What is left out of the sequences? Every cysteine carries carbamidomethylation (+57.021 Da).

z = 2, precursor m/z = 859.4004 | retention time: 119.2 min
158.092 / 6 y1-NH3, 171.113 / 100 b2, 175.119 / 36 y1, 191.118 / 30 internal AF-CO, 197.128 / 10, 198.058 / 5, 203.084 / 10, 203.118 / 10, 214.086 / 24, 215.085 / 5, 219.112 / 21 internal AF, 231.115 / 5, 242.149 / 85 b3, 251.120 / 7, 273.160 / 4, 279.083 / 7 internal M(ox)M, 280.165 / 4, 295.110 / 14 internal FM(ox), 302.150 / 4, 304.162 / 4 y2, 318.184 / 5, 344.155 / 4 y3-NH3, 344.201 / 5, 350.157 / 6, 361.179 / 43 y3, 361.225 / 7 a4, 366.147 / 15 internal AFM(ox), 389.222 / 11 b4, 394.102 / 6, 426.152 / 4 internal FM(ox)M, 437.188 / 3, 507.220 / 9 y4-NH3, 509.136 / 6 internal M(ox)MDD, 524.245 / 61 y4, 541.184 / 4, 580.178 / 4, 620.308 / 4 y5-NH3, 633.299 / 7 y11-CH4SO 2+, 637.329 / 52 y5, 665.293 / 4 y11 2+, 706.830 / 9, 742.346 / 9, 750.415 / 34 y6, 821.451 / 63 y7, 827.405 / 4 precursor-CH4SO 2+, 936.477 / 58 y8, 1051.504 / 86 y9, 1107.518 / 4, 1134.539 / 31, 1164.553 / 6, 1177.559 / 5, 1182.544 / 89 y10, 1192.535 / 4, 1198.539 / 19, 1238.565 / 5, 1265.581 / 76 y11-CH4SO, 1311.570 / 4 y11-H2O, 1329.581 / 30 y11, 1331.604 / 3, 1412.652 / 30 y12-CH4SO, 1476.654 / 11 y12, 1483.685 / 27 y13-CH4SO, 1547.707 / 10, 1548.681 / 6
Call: AVAFM(ox)MDDALLYGER (likely); AVAFMM(ox)DDALLYGER (unlikely)
Protein's organism: Cupriavidus metallidurans | Neutral mass: 1716.786 Da

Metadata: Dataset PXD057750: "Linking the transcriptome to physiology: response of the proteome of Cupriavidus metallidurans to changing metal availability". Species sampled: Cupriavidus metallidurans CH34. Sample conditions: medium: Tris-buffered mineral salt medium with sodium gluconate. The peptides come from proteins digested with trypsin. Instrument: Orbitrap Exploris 480, HCD.